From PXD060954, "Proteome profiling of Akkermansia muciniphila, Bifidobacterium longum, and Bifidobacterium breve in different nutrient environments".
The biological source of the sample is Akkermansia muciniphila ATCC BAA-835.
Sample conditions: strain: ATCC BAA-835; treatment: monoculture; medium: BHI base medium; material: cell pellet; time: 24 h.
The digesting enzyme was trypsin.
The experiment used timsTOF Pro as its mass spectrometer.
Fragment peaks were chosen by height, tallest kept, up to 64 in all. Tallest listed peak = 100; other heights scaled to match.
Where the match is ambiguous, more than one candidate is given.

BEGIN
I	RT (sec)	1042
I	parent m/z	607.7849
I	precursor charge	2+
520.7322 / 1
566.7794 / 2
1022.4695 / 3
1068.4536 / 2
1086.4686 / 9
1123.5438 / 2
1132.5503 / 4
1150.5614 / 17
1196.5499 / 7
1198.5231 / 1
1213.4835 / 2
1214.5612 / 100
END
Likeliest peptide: unknown
Measured neutral mass: 1213.555 Da